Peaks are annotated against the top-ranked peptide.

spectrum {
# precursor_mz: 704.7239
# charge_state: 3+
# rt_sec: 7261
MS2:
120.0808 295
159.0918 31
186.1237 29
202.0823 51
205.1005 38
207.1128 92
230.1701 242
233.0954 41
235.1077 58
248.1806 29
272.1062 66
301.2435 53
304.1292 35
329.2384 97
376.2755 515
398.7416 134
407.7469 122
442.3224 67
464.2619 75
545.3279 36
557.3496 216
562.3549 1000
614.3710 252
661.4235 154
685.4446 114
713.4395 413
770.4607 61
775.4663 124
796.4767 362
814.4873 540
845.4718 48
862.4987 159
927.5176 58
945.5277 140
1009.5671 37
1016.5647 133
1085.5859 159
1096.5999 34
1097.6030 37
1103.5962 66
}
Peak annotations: 376.2755 y1 | 562.3549 y2 | 661.4235 y3 | 775.4663 y4 | 862.4987 y5 | 1009.5671 y6 | 1096.5999 y7 | 329.2384 b1 | 442.3224 b2 | 557.3496 b3 | 614.3710 b4 | 713.4395 b5 | 814.4873 b6 | 945.5277 b7 | 1016.5647 b8 | 1103.5962 b9 | 545.3279 y2-17 | 845.4718 y5-17 | 796.4767 b6-18 | 927.5176 b7-18 | 1085.5859 b9-18 | 301.2435 a1 | 685.4446 a5 | 202.0823 int SN | 205.1005 int TM-28 | 207.1128 int SF-28 | 233.0954 int TM | 235.1077 int SF | 120.0808 imm F | 159.0918 imm W | 230.1701 cleaved tag | 1097.6030 y7 isotope
Sequence: (+229.16)-VIDGVTMASFSNVWK(+229.16) (confidence 0.99)
Modified residues: a TMT 6/10/11-plex tag on the N-terminus and a TMT 6/10/11-plex tag on K15
Chemical formula: C91[13C]8H156N20[15N]2O26S
Theoretical neutral mass: 2111.1491 Da
Mass error: +0.4 ppm
Share of listed intensity explained: 91%
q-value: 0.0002
Taxon: Drosophila melanogaster

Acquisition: Taxonomy: Drosophila melanogaster. The sample: run type: fraction series; strain: w1118; material: thorax (skeletal muscle), male; mixed conditions: age 1 week and 8 weeks; fraction: 11. enzyme=trypsin. How were the spectra acquired? On Orbitrap Fusion, using HCD.